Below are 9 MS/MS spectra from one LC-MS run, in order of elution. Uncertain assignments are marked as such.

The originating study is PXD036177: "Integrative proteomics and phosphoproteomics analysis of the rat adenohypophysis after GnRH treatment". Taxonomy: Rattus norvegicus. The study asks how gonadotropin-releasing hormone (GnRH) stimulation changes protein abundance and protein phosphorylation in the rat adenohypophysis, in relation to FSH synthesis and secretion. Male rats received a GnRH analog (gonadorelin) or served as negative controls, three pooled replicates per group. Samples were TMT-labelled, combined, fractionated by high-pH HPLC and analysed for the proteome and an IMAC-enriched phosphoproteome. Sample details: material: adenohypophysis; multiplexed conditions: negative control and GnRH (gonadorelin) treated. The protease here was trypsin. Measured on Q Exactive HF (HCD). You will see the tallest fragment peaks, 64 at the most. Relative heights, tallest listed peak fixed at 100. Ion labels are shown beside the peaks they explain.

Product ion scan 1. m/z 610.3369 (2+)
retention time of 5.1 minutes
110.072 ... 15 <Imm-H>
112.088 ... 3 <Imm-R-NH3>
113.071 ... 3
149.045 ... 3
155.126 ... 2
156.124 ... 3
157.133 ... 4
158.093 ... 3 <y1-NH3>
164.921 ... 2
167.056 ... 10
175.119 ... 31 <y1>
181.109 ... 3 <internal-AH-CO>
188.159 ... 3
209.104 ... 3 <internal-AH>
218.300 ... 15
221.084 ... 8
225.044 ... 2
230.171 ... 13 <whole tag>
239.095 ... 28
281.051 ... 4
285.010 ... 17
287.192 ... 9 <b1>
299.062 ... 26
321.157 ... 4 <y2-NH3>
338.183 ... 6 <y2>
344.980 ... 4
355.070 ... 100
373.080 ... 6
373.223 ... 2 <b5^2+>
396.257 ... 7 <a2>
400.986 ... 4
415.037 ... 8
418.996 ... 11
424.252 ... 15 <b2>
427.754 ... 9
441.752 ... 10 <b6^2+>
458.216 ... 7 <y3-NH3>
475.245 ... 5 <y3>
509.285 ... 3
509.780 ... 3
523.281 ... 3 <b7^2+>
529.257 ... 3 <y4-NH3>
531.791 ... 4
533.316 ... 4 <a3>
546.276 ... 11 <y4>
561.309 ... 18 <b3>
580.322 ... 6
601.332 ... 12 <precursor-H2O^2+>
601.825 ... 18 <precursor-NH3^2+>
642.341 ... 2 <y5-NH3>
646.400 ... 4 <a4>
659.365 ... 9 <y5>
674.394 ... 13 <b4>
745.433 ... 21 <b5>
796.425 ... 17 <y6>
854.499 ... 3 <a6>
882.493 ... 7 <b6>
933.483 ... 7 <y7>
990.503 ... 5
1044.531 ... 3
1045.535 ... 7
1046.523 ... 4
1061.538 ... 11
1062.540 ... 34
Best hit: [TMT6plex]-GHHLAHYR (prob. 99%)
Formula: C52[13C]4H83N18[15N]O12 | Monoisotopic mass: 1218.6573 Da

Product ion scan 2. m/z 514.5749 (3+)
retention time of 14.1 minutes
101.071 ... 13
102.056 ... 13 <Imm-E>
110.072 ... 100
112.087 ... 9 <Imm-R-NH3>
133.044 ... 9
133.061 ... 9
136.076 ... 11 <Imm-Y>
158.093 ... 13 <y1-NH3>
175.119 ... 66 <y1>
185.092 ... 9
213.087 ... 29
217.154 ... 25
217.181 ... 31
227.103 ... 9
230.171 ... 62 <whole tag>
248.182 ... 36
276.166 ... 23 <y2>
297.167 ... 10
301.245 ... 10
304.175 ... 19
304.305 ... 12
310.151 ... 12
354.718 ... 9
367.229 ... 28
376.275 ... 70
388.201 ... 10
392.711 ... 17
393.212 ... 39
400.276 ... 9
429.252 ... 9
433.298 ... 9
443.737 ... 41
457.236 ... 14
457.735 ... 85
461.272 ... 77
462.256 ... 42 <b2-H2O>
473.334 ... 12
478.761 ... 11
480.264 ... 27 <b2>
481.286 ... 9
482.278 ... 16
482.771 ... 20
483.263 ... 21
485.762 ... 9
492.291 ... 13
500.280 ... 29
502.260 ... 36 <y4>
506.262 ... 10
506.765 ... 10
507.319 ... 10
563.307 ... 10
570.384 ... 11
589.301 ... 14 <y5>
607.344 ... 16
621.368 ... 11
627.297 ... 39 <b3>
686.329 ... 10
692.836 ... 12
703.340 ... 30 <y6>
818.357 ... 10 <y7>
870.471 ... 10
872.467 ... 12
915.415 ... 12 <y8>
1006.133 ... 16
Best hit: [TMT6plex]-YSM[Oxidation]PDNSPETR (prob. 99%)
Formula: C61[13C]4H101N16[15N]O24S | Monoisotopic mass: 1540.7031 Da

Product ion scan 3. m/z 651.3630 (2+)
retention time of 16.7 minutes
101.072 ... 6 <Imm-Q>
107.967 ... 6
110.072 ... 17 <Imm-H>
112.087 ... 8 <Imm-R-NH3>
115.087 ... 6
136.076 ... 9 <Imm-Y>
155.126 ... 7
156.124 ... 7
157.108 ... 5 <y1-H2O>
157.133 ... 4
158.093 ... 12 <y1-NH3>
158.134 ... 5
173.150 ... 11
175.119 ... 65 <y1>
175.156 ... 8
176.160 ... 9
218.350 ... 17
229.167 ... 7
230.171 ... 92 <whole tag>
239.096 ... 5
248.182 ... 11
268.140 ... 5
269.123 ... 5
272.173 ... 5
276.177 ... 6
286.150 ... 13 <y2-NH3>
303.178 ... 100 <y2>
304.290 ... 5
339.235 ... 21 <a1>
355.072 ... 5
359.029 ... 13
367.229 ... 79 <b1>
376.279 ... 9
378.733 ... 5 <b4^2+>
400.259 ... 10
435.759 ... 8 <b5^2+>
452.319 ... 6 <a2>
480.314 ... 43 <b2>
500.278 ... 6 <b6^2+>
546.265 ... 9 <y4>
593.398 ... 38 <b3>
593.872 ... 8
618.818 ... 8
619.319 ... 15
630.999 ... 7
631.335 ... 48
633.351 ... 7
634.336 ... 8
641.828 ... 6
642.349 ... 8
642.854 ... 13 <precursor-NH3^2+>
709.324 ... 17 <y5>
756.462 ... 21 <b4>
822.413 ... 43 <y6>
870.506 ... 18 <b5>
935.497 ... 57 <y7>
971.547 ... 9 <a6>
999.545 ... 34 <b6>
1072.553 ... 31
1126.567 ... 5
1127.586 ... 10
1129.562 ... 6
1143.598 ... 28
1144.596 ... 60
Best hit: [TMT6plex]-HILYNEQR (prob. 99%)
Formula: C55[13C]4H93N16[15N]O16 | Monoisotopic mass: 1300.7091 Da

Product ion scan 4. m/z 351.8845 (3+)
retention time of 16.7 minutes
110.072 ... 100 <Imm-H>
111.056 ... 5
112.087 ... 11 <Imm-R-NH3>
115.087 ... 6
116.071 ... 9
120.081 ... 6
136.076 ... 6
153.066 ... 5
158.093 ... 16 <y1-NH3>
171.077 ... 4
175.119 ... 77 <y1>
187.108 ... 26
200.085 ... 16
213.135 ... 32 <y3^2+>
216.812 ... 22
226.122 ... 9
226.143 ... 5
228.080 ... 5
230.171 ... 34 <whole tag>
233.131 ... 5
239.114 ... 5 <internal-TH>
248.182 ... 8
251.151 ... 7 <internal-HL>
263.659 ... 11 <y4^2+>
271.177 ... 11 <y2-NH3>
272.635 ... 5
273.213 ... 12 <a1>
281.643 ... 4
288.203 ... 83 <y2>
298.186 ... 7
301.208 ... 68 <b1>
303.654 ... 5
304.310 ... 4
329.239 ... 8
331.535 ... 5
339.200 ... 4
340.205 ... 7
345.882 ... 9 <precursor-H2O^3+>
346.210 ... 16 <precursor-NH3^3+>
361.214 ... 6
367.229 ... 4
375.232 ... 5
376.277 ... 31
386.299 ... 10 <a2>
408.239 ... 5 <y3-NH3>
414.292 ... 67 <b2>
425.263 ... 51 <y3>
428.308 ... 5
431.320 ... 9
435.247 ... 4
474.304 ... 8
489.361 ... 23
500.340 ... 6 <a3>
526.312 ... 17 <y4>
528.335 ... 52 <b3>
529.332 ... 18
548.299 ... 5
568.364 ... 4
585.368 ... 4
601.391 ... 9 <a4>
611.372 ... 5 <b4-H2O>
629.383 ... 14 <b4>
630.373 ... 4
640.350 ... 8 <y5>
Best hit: [TMT6plex]-ALNTHLR (prob. 99%)
Formula: C43[13C]4H81N14[15N]O12 | Monoisotopic mass: 1052.6294 Da

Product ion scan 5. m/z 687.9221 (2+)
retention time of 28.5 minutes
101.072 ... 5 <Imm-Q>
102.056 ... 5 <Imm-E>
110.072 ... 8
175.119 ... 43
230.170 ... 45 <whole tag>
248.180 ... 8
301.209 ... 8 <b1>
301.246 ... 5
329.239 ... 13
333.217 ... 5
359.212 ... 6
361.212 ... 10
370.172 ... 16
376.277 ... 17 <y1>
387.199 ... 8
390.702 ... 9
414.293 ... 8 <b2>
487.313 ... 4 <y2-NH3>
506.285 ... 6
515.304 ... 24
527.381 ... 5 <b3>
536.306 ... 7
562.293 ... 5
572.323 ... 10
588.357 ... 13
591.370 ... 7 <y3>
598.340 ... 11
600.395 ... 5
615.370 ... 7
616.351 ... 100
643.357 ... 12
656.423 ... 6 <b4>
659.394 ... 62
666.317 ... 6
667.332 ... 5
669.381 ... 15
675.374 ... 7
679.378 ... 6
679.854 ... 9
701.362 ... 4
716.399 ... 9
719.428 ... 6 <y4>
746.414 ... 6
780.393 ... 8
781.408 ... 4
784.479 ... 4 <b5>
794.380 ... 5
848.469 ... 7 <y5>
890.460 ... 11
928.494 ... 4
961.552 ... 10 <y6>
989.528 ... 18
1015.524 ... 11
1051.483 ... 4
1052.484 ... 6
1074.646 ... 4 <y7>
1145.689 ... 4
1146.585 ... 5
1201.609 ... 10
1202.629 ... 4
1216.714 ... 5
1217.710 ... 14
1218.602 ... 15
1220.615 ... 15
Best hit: [TMT6plex]-ALLEQSQK[TMT6plex] (prob. 90%)
Formula: C55[13C]8H109N13[15N]2O18 | Monoisotopic mass: 1373.8284 Da
Likely co-fragmented peptide: [TMT6plex]-MSNLASGVPDR/2 at m/z 688.37, with 175.119 y1, 387.199 y3, 675.374 b4, 701.362 y7, 746.414 b5, 890.460 b7, 928.494 y9, 989.528 b8, 1015.524 y10, 1201.609 b10

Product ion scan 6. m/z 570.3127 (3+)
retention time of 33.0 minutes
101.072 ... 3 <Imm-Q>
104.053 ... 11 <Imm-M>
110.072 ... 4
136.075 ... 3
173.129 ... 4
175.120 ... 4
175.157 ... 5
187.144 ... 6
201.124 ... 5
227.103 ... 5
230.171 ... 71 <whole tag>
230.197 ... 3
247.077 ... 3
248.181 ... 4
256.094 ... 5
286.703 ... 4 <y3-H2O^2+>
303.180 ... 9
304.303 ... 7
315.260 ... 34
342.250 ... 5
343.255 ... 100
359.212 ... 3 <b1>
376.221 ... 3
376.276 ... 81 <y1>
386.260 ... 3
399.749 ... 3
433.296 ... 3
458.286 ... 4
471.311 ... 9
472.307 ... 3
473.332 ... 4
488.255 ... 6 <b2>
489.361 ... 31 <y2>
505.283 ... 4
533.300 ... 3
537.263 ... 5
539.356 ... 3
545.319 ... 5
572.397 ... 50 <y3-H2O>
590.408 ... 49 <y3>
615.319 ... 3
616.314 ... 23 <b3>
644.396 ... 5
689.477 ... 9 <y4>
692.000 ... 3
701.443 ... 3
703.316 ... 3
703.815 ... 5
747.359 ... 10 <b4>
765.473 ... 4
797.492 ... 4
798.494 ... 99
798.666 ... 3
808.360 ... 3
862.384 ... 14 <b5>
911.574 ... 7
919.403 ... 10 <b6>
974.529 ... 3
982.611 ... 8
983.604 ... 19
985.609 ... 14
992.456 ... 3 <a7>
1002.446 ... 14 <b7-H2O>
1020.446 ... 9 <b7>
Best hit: [TMT6plex]-EEQMDGTVTLK[TMT6plex] (prob. 99%)
Formula: C67[13C]8H127N15[15N]2O25S | Monoisotopic mass: 1707.9119 Da

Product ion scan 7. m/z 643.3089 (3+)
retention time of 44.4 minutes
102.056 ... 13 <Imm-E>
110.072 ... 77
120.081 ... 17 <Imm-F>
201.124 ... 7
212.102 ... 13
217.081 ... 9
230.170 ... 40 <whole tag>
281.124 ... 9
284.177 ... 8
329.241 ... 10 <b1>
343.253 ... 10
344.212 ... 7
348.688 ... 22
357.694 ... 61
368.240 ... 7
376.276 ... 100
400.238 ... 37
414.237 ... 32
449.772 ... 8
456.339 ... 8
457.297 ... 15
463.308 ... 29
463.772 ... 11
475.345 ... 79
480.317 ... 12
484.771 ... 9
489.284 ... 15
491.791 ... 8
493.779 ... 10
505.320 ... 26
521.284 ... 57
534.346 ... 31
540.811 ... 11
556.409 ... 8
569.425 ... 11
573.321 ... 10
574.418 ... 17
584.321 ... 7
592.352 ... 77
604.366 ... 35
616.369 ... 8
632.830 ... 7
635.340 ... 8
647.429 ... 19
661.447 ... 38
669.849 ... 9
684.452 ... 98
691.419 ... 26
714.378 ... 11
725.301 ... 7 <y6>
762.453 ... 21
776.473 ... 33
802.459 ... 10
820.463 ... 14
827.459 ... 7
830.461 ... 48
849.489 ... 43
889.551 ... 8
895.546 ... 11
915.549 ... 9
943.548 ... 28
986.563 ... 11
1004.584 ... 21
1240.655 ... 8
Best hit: [TMT6plex]-VPADETDFVC[Carbamidomethyl]FEGGR (prob. 60%); none of these (prob. 40%)

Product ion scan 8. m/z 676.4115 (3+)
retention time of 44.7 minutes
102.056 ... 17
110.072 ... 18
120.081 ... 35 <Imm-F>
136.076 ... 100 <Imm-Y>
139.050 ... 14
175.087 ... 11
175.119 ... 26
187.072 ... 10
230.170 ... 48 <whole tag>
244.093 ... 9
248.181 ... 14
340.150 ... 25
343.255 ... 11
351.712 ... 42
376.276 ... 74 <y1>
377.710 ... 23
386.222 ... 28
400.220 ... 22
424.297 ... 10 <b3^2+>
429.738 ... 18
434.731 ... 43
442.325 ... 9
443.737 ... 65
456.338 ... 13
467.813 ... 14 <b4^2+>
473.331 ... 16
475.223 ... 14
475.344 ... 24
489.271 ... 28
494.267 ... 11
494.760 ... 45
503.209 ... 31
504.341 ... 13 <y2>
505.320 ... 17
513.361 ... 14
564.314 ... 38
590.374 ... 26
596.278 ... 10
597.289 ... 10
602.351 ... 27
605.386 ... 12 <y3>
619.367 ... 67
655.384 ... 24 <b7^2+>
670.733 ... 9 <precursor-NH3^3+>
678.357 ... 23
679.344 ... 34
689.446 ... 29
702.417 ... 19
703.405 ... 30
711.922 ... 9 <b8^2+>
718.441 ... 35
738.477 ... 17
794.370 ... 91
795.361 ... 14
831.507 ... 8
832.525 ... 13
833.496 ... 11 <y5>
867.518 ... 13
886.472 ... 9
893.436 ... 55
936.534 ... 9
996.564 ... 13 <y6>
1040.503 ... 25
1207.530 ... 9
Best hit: [TMT6plex]-K[TMT6plex]FLSPYDLTQK[TMT6plex] (prob. 99%)
Formula: C87[13C]12H158N17[15N]3O24 | Monoisotopic mass: 2026.2071 Da
Likely co-fragmented peptide: [TMT6plex]-LLGPQEEGEGVVDVK[TMT6plex]/3 at m/z 676.39, with 456.338 b2, 475.344 y2, 513.361 b3, 590.374 y3, 689.446 y4, 738.477 b5, 867.518 b6

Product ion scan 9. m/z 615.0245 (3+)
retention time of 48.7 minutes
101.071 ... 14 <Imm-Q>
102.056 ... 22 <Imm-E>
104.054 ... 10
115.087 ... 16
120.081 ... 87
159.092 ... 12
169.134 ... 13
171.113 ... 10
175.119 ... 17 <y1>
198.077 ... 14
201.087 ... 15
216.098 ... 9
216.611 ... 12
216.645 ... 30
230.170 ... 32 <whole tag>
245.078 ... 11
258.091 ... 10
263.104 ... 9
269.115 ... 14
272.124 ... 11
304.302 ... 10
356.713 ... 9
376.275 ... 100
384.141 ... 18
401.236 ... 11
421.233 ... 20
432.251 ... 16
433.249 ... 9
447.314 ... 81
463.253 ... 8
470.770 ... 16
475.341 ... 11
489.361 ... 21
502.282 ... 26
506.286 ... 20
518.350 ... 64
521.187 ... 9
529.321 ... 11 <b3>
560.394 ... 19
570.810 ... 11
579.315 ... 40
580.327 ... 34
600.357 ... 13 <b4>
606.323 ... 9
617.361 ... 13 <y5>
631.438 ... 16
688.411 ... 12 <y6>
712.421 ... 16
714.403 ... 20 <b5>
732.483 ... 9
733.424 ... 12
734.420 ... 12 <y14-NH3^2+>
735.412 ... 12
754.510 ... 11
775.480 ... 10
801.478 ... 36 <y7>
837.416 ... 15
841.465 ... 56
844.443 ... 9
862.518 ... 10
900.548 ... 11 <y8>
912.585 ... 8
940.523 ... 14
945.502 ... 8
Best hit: [TMT6plex]-ELGANQTVIASILER (prob. 90%)
Formula: C77[13C]4H140N21[15N]O26 | Monoisotopic mass: 1842.0414 Da
Likely co-fragmented peptide: [TMT6plex]-SQGPLEVAEAAVSQSSGLAAK[TMT6plex]/4 at m/z 615.35, with 376.275 y1, 447.314 y2, 502.282 b3, 518.350 y3, 631.438 y4, 712.421 b5, 841.465 b6, 862.518 y7